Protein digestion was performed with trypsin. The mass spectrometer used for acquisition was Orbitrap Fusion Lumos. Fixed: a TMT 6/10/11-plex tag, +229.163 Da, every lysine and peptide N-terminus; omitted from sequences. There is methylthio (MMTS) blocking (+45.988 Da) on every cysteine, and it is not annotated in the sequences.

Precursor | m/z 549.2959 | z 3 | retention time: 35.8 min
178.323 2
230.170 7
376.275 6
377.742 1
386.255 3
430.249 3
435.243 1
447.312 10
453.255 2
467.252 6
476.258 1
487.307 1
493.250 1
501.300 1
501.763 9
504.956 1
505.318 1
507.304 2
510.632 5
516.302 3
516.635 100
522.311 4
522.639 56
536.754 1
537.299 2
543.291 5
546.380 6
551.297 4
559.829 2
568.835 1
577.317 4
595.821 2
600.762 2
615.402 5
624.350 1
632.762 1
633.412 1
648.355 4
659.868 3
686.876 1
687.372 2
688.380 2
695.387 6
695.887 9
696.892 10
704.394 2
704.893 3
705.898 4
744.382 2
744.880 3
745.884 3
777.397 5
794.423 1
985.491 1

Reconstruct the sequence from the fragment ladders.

The neutral mass calculated from the precursor m/z 549.2959 and charge 3+ is 1644.866 Da.

y ladder from the C-terminus, baseline water + proton = 19.018:
y1 376.275: +357.257 = K(+229.16)
y2 447.312: +71.037 = A
y3 546.380: +99.068 = V
Gap between the last y ion and the whole peptide (MH+): 1099.49 = unidentified residues

b series, N-terminal residue first, counted from a proton (1.007):
b2 430.249: +429.242 = a gap consistent with A + E, after taking off the terminal +229.16
b3 577.317: +147.068 = F
b4 648.355: +71.038 = A
b5 777.397: +129.042 = E

The complement of y 546.380 lies 323.10 from b 777.397: unidentified residues

Partial sequence: (429.242 Da)FAE(323.10 Da)VAK.

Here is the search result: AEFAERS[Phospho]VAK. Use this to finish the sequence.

Gap 429.242 -> [TMT6plex]-AE (429.243)
Gap 323.10 -> RS[Phospho] (323.099)
Whole peptide: calculated 1644.864 Da, measured 1644.866.

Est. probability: 0.99
Fragment annotation: tag ion = 230.170; y1+ = 376.275; y5-H3PO4++ = 386.255; b2+ = 430.249; y5++ = 435.243; y2+ = 447.312; b6++ = 467.252; b7-H3PO4++ = 501.763; precursor-H3PO4+++ = 516.635; precursor-H2O+++ = 543.291; y3+ = 546.380; b8-H3PO4++ = 551.297; y8-H3PO4++ = 559.829; b3+ = 577.317; y4-H3PO4+ = 615.402; y9-H3PO4++ = 624.350; b4+ = 648.355; b5+ = 777.397